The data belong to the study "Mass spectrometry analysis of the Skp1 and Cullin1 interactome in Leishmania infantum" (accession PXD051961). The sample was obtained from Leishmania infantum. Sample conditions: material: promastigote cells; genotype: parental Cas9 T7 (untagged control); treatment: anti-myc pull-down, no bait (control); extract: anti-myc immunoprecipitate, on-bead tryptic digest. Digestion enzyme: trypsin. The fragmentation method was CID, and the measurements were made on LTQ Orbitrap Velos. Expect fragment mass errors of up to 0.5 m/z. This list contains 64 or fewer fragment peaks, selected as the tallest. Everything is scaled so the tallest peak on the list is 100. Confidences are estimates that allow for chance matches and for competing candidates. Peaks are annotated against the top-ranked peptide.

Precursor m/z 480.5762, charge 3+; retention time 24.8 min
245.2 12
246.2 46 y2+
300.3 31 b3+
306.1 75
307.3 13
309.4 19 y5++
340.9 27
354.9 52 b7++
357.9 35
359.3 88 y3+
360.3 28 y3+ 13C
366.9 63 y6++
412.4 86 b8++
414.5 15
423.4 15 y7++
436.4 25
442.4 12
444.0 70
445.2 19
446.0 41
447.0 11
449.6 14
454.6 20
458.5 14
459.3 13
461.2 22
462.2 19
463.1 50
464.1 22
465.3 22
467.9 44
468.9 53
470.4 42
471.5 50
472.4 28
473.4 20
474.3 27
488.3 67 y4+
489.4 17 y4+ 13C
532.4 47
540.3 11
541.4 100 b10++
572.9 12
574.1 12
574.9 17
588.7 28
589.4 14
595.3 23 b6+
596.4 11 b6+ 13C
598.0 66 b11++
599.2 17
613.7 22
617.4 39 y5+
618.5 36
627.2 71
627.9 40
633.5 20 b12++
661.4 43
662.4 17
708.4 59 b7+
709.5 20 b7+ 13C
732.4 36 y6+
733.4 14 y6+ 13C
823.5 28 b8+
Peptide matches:
- DAIHSALDEELAR (secure, 99%)
PTMs: none; Molecular formula: C60H98N18O23; Monoisotopic mass: 1438.7052 Da; Intensity explained: 44%; Cleavages seen: 8 of 12; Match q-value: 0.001; From protein: Pyruvate dehydrogenase E1 component subunit beta (LINF_250023800, A0A6L0XQK2); Position in protein: 29-41; Taxon: Leishmania infantum; Stretches of unproven order: D1-I3, H4-A6